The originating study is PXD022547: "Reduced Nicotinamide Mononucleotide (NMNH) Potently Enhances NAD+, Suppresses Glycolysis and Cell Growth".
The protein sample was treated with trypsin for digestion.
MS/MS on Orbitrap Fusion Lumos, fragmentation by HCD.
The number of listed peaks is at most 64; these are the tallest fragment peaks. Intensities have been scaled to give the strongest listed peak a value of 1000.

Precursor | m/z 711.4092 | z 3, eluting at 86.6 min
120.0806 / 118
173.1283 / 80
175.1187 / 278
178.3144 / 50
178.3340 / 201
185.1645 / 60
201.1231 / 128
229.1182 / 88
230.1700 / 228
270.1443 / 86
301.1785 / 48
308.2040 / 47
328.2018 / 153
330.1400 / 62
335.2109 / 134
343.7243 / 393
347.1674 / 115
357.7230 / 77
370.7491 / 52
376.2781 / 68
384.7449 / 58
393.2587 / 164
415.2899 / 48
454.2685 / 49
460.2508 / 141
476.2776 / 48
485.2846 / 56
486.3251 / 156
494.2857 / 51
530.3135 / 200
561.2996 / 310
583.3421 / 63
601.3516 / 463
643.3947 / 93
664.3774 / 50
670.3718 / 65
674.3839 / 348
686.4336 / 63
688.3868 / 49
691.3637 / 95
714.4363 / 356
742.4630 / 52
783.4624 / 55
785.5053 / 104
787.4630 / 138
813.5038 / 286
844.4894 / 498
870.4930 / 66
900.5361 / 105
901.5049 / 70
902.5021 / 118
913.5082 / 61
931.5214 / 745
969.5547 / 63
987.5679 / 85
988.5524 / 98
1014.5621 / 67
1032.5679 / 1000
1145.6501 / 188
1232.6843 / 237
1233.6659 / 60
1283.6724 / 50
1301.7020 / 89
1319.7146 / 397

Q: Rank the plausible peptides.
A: AGK(+229.16)DLVSSLTSGLLTIGDR (very high)

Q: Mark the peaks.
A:
173.13  int(SL-CO)
175.12  y1
201.12  int(SL)
229.12  int(DL)
230.17  whole tag
301.18  b4^2
330.14  y3-NH3
347.17  y3
357.72  b5^2
415.29  int(GK(+229.16))
460.25  y4
485.28  b8-H2O^2
486.33  b3
494.29  b8^2
530.31  int(GK(+229.16)D)
561.30  y5
583.34  b4-H2O
601.35  b4
643.39  int(GK(+229.16)DL)
664.38  b12-H2O^2
674.38  y6
714.44  b5
785.51  a6
787.46  y7
813.50  b6
844.49  y8
900.54  b7
913.51  y9-H2O
931.52  y9
969.55  b8-H2O
987.57  b8
1014.56  y10-H2O
1032.57  y10
1145.65  y11
1232.68  y12
1301.70  y13-H2O
1319.71  y13

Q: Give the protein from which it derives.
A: ATP-citrate synthase (ACLY, P53396), residues 916 to 934.

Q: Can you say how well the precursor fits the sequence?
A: +0.3 ppm, based on a calculated m/z of 711.4090.

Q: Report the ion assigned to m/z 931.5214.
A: Peak m/z 931.5214 -> y9: the last 9 residues (SGLLTIGDR), charge 1+.